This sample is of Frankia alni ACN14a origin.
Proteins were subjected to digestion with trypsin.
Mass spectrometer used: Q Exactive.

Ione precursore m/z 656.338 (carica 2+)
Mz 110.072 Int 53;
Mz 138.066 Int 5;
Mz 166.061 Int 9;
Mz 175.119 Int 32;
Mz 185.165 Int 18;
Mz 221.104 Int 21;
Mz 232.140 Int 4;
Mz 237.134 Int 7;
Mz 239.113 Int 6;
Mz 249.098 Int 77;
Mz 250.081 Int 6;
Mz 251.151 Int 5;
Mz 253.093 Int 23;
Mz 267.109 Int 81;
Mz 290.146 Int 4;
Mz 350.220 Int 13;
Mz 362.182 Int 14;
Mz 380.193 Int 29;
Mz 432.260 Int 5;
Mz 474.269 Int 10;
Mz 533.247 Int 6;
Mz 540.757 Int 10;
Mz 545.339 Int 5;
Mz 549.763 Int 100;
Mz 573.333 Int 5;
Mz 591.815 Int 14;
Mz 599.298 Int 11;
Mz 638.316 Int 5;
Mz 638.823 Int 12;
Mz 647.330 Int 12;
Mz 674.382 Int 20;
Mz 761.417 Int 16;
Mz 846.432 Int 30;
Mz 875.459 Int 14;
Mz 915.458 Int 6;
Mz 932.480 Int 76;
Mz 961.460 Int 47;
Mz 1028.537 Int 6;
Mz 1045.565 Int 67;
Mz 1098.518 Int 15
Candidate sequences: {"EHLGNSTVALDR": "99%"}
Mods: none
Formula: C54H90N18O20
Theoretical neutral mass: 1310.6579 Da
Backbone bonds with an ion: 10 of 11
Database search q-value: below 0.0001
Source protein: Dioxygenase hydroxylase component alpha subunit (FRAAL3402, Q0RKB2)
Protein positions: 170-181
Protein's organism: Frankia alni
Observed mass: 1310.661 Da
Annotated peaks: y1 (175.12), y2 (290.15), y4 (474.27), y5 (573.33), y6 (674.38), y7 (761.42), y8 (875.46), y9 (932.48), y10 (1045.57), y11^2+ (591.82), b2 (267.11), b3 (380.19), y9-NH3 (915.46), y10-NH3 (1028.54), b2-H2O (249.10), b3-H2O (362.18), b5-H2O (533.25), a2 (239.11), p-H2O^2+ (647.33), int(HL) (251.15), imm(H) (110.07)
Likely co-fragmented peptide: IVHDGDEITVGR, 2+, precursor 655.84. Ions: y2 (232.14), b3 (350.22), y4 (432.26), y5 (545.34), y8 (846.43), y9 (961.46), y10 (1098.52)